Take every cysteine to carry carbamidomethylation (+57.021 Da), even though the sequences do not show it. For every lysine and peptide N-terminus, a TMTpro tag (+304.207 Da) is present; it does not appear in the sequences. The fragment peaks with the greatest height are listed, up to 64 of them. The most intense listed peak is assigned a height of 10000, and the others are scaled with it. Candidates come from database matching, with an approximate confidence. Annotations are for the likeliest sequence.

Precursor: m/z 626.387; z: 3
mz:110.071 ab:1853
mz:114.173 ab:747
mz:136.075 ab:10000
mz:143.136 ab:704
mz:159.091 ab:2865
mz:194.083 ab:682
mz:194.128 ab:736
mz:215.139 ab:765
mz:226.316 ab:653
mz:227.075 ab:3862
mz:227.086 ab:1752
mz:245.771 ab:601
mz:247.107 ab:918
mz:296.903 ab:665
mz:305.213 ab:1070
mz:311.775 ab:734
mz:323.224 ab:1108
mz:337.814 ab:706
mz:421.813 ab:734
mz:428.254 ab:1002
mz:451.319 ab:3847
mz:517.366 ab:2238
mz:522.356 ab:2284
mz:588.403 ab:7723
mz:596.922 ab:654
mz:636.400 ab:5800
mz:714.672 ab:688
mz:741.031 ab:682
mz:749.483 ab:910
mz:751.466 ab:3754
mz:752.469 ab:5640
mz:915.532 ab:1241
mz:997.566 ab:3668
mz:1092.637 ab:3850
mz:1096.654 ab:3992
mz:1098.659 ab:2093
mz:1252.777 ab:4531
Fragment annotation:
* 451.32 = y1
* 522.36 = y2
* 636.40 = y3
* 749.48 = y4
* 517.37 = b2
* 588.40 = b3
* 751.47 = b4
* 997.57 = b6-H2O
* 215.14 = int(TL)
* 136.08 = Imm-Y
* 305.21 = cleaved tag
Top hit: LVAYYTLINAK
Match confidence: firm
Molecular formula: C77[13C]14H147N15[15N]4O22
Bonds covered: 7 of 10
Observed mass: 1876.139 Da
Order taken from the database: L1-V2, Y5-L7

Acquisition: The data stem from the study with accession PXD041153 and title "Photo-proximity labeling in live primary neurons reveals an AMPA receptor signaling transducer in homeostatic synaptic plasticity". Origin (species): Rattus norvegicus. Experimental condition: material: primary neurons. Digestion enzyme: trypsin. The spectra were recorded on Orbitrap Exploris 480. Fragment peaks have been charge-reduced to 1+ wherever their charge could be determined.